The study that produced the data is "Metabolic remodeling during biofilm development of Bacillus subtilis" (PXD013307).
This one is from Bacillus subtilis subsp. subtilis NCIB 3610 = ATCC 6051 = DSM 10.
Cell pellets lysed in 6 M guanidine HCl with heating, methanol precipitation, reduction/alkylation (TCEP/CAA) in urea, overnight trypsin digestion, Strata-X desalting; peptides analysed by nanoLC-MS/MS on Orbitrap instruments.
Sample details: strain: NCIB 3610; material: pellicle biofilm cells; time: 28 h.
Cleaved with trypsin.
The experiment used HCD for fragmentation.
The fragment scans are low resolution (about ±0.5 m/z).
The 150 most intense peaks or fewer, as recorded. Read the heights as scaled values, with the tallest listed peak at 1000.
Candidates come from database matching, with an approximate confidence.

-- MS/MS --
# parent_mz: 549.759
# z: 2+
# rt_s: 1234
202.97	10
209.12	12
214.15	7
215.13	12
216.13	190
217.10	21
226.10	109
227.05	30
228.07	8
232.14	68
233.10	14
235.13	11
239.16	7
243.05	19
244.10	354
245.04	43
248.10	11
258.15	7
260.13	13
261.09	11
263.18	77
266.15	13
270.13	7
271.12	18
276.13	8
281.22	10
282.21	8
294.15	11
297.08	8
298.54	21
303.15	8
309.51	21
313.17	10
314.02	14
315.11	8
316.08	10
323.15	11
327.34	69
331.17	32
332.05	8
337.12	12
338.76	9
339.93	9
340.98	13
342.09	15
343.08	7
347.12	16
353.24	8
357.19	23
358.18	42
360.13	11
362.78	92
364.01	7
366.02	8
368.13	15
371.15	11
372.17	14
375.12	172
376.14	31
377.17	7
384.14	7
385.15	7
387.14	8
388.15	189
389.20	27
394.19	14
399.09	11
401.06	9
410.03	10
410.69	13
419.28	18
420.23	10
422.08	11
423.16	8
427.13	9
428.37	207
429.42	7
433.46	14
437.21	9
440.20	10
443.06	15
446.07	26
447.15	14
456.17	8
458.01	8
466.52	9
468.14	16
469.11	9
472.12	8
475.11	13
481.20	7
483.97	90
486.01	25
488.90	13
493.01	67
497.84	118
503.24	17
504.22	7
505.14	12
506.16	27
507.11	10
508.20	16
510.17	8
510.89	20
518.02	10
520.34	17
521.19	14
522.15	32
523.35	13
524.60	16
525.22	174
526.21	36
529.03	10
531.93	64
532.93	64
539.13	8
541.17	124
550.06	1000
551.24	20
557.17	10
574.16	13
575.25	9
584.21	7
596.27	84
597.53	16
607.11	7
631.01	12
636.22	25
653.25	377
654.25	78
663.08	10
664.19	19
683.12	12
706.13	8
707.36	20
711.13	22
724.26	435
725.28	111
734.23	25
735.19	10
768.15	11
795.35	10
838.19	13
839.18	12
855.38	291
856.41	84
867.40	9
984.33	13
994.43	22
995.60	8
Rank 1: NEMAGAHGVGR
Estimated confidence: high
Calculated monoisotopic mass: 1097.5036 Da
Explained intensity: 56%
Bonds covered: 9 of 10
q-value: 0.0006
Protein match: Argininosuccinate synthase (argG, O34347)
Protein positions: 245-255
Protein's organism: Bacillus subtilis
Specificity: one end was not made by the enzyme
Order not shown by the fragments: G10-R11
Peak labels: {"216.13": "a2", "226.10": "b2-H2O", "232.14": "y2", "244.10": "b2", "263.18": "y5++", "313.17": "y3-H2O", "327.34": "y7++", "331.17": "y3", "347.12": "a3", "358.18": "b3-NH3", "362.78": "y8++", "371.15": "y4-NH3", "375.12": "b3", "376.14": "b3 iso1", "388.15": "y4", "389.20": "y4 iso1", "428.37": "y9++", "446.07": "b4", "493.01": "y10++", "503.24": "b5", "504.22": "b5 iso1", "508.20": "y5-NH3", "525.22": "y5", "526.21": "y5 iso1", "557.17": "b6-NH3", "574.16": "b6", "596.27": "y6", "636.22": "y7-NH3", "653.25": "y7", "654.25": "y7 iso1", "724.26": "y8", "725.28": "y8 iso1", "855.38": "y9", "856.41": "y9 iso1", "867.40": "b9"}